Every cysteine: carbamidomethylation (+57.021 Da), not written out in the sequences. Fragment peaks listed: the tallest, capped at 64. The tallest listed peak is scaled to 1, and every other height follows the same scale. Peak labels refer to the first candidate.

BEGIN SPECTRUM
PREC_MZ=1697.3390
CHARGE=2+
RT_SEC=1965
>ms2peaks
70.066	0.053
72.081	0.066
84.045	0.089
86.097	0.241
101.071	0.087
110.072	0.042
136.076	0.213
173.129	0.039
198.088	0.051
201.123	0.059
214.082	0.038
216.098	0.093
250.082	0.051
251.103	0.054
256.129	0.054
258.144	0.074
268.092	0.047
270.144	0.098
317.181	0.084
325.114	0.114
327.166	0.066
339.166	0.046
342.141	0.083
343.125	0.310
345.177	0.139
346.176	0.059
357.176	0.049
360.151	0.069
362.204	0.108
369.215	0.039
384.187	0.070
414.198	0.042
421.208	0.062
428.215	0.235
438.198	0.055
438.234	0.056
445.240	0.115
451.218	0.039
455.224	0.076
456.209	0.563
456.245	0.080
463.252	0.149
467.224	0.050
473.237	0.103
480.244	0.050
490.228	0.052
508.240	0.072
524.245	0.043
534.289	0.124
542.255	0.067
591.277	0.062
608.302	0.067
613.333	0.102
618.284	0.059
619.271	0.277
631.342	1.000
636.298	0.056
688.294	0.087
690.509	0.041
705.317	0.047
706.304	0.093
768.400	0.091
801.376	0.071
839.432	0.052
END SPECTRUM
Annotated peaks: y3 +NTK (362.20); y4 +T (463.25); y5 +A (534.29); y6 +P (631.34); y7 +H (768.40); y8 +A (839.43); b2 +QS (216.10); b4 +SG (360.15); b5 +L (473.24); b6 +Y (636.30); y3-NH3 (345.18); y4-H2O (445.24); y6-H2O (613.33); b2-H2O (198.09); b4-H2O (342.14); b4-NH3 (343.13); b5-H2O (455.22); b5-NH3 (456.21); b6-H2O (618.28); b6-NH3 (619.27); b7-H2O (705.32); b7-NH3 (706.30); a1 (101.07); a6 (608.30); int. SL-CO (173.13); int. SL (201.12); int. YS (251.10); int. SGL (258.14); int. PAT (270.14); int. PATN (384.19); int. SGLY (421.21); int. YSLS (451.22); immonium P (70.07); immonium V (72.08); immonium Q-NH3 (84.05); immonium L/I (86.10); immonium H (110.07); immonium Y (136.08)
Best hit: QSSGLYSLSSVVSVTSSSQPVTCNVAHPATNTK - 90%
Mods: only the fixed ones; Formula: C142H233N41O53S; Monoisotopic mass: 3392.6518 Da; Explained intensity: 75%

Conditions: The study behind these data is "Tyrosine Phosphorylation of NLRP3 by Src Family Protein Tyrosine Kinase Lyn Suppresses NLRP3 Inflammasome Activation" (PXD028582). Sample species: Mus musculus. Peptides were generated by digestion with trypsin. Mass spectrometer: Q Exactive HF.